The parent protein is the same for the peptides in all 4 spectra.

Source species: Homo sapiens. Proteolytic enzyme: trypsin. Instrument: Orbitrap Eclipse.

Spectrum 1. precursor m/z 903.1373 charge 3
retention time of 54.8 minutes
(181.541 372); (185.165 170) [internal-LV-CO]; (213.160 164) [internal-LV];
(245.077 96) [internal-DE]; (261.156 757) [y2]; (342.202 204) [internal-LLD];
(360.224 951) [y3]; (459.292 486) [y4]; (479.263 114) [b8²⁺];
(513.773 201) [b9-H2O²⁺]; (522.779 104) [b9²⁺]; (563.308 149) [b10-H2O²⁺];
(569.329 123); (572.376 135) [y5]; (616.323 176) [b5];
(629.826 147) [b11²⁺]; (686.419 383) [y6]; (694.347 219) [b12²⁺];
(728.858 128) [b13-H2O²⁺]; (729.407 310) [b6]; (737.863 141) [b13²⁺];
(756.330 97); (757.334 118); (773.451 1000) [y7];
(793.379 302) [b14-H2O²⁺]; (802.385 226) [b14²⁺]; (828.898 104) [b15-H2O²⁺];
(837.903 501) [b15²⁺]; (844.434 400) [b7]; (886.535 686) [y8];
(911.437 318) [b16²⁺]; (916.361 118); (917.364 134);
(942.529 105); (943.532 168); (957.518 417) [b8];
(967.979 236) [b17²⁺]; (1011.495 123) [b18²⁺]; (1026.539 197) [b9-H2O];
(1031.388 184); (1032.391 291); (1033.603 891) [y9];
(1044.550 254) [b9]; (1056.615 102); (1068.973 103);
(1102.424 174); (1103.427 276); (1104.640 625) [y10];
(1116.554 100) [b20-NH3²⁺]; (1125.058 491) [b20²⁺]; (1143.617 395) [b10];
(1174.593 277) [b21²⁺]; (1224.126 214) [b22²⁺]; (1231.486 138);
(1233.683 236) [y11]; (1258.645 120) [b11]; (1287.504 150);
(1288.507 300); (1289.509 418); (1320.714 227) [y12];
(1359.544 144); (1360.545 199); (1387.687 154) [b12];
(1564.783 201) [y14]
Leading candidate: RM[Oxidation]AQLLDLSVDESEAFLSNLVVNK
Probability: 99%
Runners-up: none found

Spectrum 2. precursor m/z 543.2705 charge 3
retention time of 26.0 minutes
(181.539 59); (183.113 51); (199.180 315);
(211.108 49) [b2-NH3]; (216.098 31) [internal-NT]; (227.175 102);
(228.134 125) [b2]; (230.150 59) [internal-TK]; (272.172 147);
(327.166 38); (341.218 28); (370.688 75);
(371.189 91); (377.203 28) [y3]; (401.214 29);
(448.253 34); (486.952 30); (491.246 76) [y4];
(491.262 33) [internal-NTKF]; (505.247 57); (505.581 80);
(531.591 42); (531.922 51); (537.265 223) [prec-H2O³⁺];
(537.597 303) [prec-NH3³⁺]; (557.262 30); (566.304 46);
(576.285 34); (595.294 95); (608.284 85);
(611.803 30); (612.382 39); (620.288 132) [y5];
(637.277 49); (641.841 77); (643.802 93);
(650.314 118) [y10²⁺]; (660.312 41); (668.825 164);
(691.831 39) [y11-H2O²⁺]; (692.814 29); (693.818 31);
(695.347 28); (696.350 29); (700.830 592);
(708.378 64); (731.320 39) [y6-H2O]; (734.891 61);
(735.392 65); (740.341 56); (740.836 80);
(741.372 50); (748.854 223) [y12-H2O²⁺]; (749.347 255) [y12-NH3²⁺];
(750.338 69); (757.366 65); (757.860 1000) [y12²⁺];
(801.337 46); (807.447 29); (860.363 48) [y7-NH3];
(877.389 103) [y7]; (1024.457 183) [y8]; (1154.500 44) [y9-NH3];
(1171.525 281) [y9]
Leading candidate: INTKFFQEENTEK
Probability: 99%
Runners-up: none found

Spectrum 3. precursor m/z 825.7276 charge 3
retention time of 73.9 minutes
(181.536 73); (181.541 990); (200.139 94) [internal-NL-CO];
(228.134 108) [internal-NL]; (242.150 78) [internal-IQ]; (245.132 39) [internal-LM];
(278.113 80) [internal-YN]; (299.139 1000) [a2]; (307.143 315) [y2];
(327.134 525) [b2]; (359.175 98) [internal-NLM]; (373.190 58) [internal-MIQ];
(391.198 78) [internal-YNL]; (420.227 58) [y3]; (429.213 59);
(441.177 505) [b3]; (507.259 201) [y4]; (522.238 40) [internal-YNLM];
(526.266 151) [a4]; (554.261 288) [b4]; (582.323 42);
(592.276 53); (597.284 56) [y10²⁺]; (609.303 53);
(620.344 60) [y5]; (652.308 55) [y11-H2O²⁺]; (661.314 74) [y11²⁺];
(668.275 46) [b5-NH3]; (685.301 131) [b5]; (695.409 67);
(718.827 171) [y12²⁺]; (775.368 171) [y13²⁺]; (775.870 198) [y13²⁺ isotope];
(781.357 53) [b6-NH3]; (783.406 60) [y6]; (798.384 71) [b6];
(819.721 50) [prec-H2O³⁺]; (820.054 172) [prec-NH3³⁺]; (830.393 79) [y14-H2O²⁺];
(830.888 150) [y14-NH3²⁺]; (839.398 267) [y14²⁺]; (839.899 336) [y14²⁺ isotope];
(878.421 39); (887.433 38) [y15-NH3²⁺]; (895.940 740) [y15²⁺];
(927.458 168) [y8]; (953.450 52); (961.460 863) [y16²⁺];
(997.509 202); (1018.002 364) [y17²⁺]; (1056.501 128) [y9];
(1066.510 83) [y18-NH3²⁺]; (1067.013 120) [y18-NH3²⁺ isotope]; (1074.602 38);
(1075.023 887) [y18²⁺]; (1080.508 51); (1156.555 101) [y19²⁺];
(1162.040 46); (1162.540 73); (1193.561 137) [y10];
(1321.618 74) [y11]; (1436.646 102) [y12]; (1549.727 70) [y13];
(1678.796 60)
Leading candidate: YYNLMIQLDQHEGSYLSIC[Carbamidomethyl]K
Probability: 99%
Runners-up: none found

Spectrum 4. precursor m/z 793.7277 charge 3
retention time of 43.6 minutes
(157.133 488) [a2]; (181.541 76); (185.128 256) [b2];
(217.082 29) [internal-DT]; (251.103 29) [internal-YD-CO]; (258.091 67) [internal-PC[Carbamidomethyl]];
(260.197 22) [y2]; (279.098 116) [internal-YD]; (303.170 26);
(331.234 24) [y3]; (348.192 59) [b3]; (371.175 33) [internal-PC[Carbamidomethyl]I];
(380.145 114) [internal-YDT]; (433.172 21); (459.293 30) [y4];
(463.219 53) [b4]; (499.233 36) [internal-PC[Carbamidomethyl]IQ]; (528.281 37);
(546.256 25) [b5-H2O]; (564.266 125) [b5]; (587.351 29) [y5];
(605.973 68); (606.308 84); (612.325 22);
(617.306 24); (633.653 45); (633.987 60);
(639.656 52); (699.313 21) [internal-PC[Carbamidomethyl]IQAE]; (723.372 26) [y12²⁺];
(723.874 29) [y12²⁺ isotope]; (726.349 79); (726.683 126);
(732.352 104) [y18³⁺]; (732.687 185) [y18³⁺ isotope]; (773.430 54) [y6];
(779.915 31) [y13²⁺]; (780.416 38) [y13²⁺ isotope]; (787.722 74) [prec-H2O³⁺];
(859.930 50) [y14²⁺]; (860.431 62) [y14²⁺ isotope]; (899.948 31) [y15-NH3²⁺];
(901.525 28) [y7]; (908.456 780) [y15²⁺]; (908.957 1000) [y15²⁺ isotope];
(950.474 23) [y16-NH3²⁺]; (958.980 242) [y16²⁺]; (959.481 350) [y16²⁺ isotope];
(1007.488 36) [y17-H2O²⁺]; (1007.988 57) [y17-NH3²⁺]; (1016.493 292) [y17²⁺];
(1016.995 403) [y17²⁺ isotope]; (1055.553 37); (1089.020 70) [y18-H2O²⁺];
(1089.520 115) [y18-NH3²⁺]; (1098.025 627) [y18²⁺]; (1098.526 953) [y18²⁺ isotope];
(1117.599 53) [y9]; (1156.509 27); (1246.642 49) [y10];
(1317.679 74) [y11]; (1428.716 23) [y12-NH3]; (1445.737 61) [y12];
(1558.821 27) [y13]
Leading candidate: AIYDTPC[Carbamidomethyl]IQAESEKWQQALK
Probability: 99%
Runners-up: none found

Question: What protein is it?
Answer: 26S proteasome non-ATPase regulatory subunit 12 (PSMD12, O00232).

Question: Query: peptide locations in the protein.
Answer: INTKFFQEENTEK (209-221), YYNLMIQLDQHEGSYLSICK (226-245), AIYDTPCIQAESEKWQQALK (249-268), RMAQLLDLSVDESEAFLSNLVVNK (377-400).

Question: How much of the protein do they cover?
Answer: The peptides cover 77 of the 456 residues, i.e. 17%.